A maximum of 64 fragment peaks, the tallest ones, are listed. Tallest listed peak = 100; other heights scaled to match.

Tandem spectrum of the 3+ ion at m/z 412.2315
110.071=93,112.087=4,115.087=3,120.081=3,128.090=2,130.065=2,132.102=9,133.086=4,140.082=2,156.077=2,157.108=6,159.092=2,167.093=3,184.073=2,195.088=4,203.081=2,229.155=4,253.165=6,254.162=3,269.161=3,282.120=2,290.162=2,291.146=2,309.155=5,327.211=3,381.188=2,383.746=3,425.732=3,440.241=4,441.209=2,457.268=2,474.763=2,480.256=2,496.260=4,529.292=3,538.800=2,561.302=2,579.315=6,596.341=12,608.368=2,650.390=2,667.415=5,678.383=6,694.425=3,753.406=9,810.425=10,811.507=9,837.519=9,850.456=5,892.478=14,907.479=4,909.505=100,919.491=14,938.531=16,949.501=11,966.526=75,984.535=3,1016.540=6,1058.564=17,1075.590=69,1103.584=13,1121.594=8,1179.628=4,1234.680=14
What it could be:
1. RPWRVVDGHL	almost certain
Modifications: none
Molecular formula: C56H87N19O13
Calculated mass: 1233.6731 Da
Mass error: -0.3 ppm
Explained intensity: 74%
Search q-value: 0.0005
Source protein: General transcription factor 3C polypeptide 1 (GTF3C1, Q12789)
Location: 1985-1994
Organism: Homo sapiens
Measured neutral mass: 1233.673 Da
Fragment assignments: 132.102 is y1, 269.161 is y2, 441.209 is y4, 254.162 is b2, 440.241 is b3, 596.341 is b4, 909.505 is b7, 966.526 is b8, 1103.584 is b9, 579.315 is b4-17, 290.162 is b4-17(2+), 678.383 is b5-17, 892.478 is b7-17, 949.501 is b8-17, 474.763 is b8-18(2+), 938.531 is a8, 1075.590 is a9, 1234.680 is precursor, 167.093 is internal-GH-28, 195.088 is internal-GH, 753.406 is internal-PWRVVD, 110.071 is Imm-H, 112.087 is Imm-R-17, 159.092 is Imm-W

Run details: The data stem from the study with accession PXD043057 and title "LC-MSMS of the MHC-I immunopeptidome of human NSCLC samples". The sample originates from Homo sapiens. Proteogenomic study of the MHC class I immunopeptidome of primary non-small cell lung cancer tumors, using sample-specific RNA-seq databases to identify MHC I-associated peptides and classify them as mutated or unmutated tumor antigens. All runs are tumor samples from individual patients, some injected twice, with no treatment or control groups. Experimental condition: material: lung tumor tissue; clinical group: non-small cell lung carcinoma; extract: MHC class I immunoprecipitation (W6/32), eluted peptides. The samples were not digested with a protease. Acquired on orbitrap.